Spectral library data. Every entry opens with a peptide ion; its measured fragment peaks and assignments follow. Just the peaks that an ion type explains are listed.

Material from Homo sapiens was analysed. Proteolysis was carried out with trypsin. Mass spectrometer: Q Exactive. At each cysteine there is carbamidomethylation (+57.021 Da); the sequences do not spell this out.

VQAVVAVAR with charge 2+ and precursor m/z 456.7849
```text
    peak 143.118 I=3 (AV-CO internal)
    peak 158.093 I=3 (y1-NH3)
    peak 171.113 I=5 (AV internal)
    peak 175.119 I=14 (y1)
    peak 200.103 I=3 (QA internal)
    peak 200.139 I=4 (a2)
    peak 211.108 I=18 (b2-NH3)
    peak 228.134 I=43 (b2)
    peak 229.130 I=5 (y2-NH3)
    peak 246.156 I=3 (y2)
    peak 270.181 I=6 (AVV internal)
    peak 282.145 I=3 (b3-NH3)
    peak 299.171 I=22 (b3)
    peak 328.200 I=2 (y3-NH3)
    peak 341.218 I=8 (AVVA internal)
    peak 345.225 I=5 (y3)
    peak 381.214 I=2 (b4-NH3)
    peak 399.237 I=2 (y4-NH3)
    peak 416.262 I=17 (y4)
    peak 515.330 I=33 (y5)
    peak 614.399 I=27 (y6)
    peak 685.436 I=100 (y7)
    peak 796.468 I=13 (y8-NH3)
    peak 813.494 I=5 (y8)
```
How sure: 90%

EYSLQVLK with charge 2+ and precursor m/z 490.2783
```text
    peak 101.071 I=37 (immonium Q)
    peak 102.055 I=14 (a1)
    peak 129.102 I=56 (y1-H2O)
    peak 130.086 I=55 (y1-NH3)
    peak 136.076 I=97 (immonium Y)
    peak 147.113 I=100 (y1)
    peak 173.129 I=41 (SL-CO internal)
    peak 201.123 I=25 (SL internal)
    peak 214.155 I=15 (LQ-CO internal)
    peak 228.134 I=16 (QV internal)
    peak 242.150 I=39 (LQ internal)
    peak 260.197 I=55 (y2)
    peak 265.118 I=79 (a2)
    peak 275.102 I=18 (b2-H2O)
    peak 329.182 I=43 (SLQ internal)
    peak 341.219 I=17 (LQV internal)
    peak 359.265 I=42 (y3)
    peak 362.135 I=19 (b3-H2O)
    peak 428.251 I=26 (SLQV internal)
    peak 469.314 I=20 (y4-H2O)
    peak 470.297 I=37 (y4-NH3)
    peak 487.323 I=53 (y4)
    peak 600.407 I=29 (y5)
    peak 687.440 I=91 (y6)
```
How sure: 99%

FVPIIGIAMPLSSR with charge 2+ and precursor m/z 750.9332
```text
    peak 104.054 I=18 (immonium M)
    peak 120.081 I=92 (immonium F)
    peak 175.120 I=17 (y1)
    peak 183.149 I=89 (PI-CO internal)
    peak 211.145 I=99 (PI internal)
    peak 219.148 I=19 (a2)
    peak 247.144 I=12 (b2)
    peak 381.248 I=20 (PIIG internal)
    peak 559.322 I=21 (y5)
    peak 690.351 I=17 (y6)
    peak 761.398 I=63 (y7)
    peak 874.473 I=15 (y8)
    peak 931.501 I=100 (y9)
    peak 1044.586 I=90 (y10)
    peak 1254.715 I=16 (y12)
```
How sure: 99%